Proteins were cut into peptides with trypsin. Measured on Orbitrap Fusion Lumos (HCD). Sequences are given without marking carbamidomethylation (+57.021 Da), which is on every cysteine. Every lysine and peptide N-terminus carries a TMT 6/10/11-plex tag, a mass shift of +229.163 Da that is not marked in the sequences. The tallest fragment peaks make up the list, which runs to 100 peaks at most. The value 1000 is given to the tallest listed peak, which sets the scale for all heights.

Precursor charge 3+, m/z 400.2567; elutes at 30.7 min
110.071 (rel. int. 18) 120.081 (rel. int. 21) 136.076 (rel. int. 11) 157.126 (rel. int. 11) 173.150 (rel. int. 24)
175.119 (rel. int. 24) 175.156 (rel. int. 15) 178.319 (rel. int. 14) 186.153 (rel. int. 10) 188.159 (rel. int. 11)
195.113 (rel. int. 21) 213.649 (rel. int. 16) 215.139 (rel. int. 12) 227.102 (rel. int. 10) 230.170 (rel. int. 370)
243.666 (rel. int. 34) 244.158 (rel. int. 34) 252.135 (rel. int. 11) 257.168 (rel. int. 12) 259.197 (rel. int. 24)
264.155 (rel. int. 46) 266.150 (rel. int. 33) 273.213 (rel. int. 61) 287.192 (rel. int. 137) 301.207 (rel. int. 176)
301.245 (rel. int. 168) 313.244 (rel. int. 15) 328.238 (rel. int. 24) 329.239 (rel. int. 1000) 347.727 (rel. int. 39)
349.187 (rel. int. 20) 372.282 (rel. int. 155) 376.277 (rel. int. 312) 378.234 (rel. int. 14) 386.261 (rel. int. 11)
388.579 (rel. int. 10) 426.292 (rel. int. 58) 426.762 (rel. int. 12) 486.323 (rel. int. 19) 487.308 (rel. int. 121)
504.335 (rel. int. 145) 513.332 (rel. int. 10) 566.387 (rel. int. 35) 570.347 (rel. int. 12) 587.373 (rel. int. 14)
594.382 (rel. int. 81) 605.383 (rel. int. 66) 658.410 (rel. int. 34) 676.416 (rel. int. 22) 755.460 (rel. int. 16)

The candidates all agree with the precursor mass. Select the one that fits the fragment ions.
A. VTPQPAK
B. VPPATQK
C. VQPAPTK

Option: B; peptide: VPPATQK. The b and y ion matches total 2 for A, 7 for B and 2 for C.

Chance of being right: 99%
Matched peaks: y1 376.277, y2 504.335, y3 605.383, y4 676.416, b1 329.239, b2 426.292, b4 594.382, y2-H2O 486.323, y2-NH3 487.308, y2-NH3²⁺ 244.158, y3-H2O 587.373, y4-H2O 658.410, y5-H2O 755.460, y5-H2O²⁺ 378.234, y6-H2O²⁺ 426.762, a1 301.245, a4 566.387, PP internal 195.113, PPA internal 266.150, tag ion 230.170